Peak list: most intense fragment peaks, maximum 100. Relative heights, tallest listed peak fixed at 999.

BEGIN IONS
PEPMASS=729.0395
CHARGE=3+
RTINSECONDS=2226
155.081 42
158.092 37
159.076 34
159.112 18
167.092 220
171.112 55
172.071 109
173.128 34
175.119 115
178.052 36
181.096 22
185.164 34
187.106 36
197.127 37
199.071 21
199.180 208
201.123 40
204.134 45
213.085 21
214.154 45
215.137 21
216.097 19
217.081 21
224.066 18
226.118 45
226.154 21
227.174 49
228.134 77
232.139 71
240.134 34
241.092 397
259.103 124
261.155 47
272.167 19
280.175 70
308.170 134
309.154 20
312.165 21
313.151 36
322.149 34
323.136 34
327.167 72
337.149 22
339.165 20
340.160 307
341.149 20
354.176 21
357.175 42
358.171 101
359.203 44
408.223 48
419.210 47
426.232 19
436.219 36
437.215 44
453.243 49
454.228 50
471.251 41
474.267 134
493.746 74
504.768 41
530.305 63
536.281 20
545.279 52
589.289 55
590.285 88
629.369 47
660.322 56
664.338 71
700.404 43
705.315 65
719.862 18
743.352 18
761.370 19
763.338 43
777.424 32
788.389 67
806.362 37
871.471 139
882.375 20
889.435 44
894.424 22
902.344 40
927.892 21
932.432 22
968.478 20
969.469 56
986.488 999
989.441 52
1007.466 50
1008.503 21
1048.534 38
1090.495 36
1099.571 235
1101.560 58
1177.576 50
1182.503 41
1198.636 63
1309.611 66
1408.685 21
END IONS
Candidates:
1. H(+57.02)LEVQIVGDEHGNAVALNGR - tentative
2. (+57.02)-HLEVQIVGDEHGNAVALNGR - doubtful
Same sequence; the site is what is uncertain.
Precursor neutral mass: 2184.097 Da
Fragment matches (top candidate): 158.092 y(1)-NH3, 167.092 a(1), 175.119 y(1), 232.139 y(2), 280.175 a(2), 308.170 b(2), 339.165 int EVQ-H2O, 357.175 int EVQ, 419.210 b(3)-H2O, 437.215 b(3), 504.768 y(10)++, 530.305 y(5), 536.281 b(4), 589.289 b(10)++, 629.369 y(6), 664.338 b(5), 700.404 y(7), 743.352 b(13)++, 777.424 b(6), 871.471 y(9), 968.478 b(18)-H2O++, 1048.534 b(9), 1177.576 b(10), 1309.611 y(13), 1408.685 y(14)

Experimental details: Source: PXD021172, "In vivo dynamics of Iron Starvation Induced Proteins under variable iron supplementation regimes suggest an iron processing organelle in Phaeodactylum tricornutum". Source organism: Phaeodactylum tricornutum. Cleaved with trypsin. Note that the instrument was Q Exactive Plus.